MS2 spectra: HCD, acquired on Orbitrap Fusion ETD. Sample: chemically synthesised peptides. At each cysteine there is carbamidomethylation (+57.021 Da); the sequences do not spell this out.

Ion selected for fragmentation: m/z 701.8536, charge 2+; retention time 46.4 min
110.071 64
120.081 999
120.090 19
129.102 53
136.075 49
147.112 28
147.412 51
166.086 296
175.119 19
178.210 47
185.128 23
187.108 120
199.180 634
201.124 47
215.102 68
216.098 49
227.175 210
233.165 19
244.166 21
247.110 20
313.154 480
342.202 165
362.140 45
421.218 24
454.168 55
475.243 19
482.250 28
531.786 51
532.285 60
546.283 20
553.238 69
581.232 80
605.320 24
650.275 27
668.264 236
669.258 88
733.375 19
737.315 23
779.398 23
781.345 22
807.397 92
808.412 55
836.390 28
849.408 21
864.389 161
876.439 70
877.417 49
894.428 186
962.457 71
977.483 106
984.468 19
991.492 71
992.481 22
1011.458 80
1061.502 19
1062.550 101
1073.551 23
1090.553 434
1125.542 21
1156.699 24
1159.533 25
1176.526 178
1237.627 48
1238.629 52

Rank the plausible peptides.
IIDVNDHSPVFF
ID confidence: 99%
Not ruled out: -

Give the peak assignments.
{"H immonium": 110.071, "F immonium": 120.081, "y1": 166.086, "int DV-CO": 187.108, "a2": 199.180, "int DV": 215.102, "b2": 227.175, "y2": 313.154, "b3": 342.202, "int HSPV": 421.218, "int NDHS": 454.168, "y6": 733.375, "a7": 779.398, "b7": 807.397, "b7 iso1": 808.412, "b8-NH3": 877.417, "b8": 894.428, "b9": 991.492, "b9 iso1": 992.481, "y9": 1061.502, "a10": 1062.550, "b10": 1090.553, "y10": 1176.526, "b11": 1237.627, "b11 iso1": 1238.629}

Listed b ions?
b2, b3, b7, b8, b9, b10 and b11.